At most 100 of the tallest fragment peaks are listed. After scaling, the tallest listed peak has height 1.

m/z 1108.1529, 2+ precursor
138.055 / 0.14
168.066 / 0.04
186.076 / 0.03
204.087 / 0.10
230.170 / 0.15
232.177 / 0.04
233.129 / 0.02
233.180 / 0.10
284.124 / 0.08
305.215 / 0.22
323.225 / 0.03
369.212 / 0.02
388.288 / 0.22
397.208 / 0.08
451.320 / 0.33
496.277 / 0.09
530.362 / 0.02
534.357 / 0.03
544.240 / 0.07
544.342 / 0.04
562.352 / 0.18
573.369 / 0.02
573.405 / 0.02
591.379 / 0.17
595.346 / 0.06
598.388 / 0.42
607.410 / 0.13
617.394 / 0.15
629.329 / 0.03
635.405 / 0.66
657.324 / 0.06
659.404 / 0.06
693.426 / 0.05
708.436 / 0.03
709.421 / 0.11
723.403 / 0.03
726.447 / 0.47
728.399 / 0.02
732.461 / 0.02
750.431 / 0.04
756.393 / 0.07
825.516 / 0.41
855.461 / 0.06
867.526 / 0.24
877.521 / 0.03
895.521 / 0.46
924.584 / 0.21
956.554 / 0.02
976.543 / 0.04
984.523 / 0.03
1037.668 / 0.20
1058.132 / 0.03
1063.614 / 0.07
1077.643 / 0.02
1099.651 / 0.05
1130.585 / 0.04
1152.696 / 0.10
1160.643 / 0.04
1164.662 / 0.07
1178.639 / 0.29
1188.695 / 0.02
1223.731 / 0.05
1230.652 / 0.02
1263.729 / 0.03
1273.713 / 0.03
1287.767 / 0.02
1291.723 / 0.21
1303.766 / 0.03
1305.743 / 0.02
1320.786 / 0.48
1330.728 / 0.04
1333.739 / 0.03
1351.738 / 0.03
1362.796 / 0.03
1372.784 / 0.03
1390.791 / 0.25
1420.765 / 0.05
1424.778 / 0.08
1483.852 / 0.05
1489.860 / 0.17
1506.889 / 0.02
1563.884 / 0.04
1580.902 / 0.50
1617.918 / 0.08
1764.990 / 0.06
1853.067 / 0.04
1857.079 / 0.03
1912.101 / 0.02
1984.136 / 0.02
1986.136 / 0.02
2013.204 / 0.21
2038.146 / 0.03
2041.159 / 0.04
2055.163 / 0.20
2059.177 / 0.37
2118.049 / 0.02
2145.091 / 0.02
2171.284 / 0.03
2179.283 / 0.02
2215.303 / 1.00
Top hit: TTK[TMTpro]PYPADIVVQFK[TMTpro], confident
Chemical formula: C92[13C]14H169N19[15N]4O27
Error: +0.1 ppm
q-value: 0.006
Neutral mass: 2214.291 Da
Assigned peaks:
451.320	y1+ +K[TMTpro]
598.388	y2+ +F
726.447	y3+ +Q
825.516	y4+ +V
924.584	y5+ +V
1037.668	y6+ +I
1152.696	y7+ +D
1223.731	y8+ +A
1320.786	y9+ +P
1483.852	y10+ +Y
1580.902	y11+ +P
2013.204	y12+ +K[TMTpro]
635.405	b3+ +TTK[TMTpro]
732.461	b4+ +P
895.521	b5+ +Y
1063.614	b7+ +PA
1178.639	b8+ +D
1291.723	b9+ +I
1390.791	b10+ +V
1489.860	b11+ +V
1617.918	b12+ +Q
1764.990	b13+ +F
708.436	y3-H2O+
709.421	y3-NH3+
1303.766	y9-NH3+
1563.884	y11-NH3+
617.394	b3-H2O+
1273.713	b9-H2O+
1372.784	b10-H2O+
607.410	a3+
867.526	a5+
1263.729	a9+
1362.796	a10+
2215.303	p+
284.124	PAD internal
397.208	PADI internal
496.277	PADIV internal
530.362	K[TMTpro]P internal
534.357	TK[TMTpro] internal
544.240	PYPAD internal
595.346	PADIVV internal
657.324	PYPADI internal
693.426	K[TMTpro]PY internal
305.215	whole tag

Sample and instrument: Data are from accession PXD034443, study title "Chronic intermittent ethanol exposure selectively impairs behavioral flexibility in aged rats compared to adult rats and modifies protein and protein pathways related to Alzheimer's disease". Taxon: Rattus norvegicus. The sample: material: hippocampus; time: aged (70 weeks old at start); tmt mix: ethanol gavage and water gavage rats; fraction: 9. The digestion used trypsin. Mass spectrometer: Q Exactive HF.